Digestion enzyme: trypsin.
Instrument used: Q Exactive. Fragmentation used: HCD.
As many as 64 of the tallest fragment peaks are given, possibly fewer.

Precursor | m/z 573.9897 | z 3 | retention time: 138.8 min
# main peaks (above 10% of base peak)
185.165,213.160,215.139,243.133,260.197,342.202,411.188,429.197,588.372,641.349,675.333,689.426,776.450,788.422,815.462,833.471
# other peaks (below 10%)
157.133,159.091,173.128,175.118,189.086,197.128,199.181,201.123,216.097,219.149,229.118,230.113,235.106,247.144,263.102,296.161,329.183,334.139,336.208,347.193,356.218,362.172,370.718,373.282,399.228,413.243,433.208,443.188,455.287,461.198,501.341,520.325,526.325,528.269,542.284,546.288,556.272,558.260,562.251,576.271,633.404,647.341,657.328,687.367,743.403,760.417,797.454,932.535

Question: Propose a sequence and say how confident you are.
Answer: VIELADFVGSTSQILK
Reliability: almost certain

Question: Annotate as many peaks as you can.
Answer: a2 185.165; ST internal 189.086; b2 213.160; IE-CO internal 215.139; SQ internal 216.097; FV-CO internal 219.149; DF-CO internal 235.106; IE internal 243.133; FV internal 247.144; y2 260.197; DF internal 263.102; SQI internal 329.183; ADF internal 334.139; y6-H2O++ 336.208; b3 342.202; IEL internal 356.218; DFV internal 362.172; y3 373.282; ELAD internal 429.197; ADFV internal 433.208; b4 455.287; y4 501.341; b5 526.325; y5 588.372; b6 641.349; y6 689.426; y7 776.450; b7 788.422; y8-H2O 815.462; y8 833.471; y9 932.535

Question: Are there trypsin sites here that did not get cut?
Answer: Missed cleavages: none.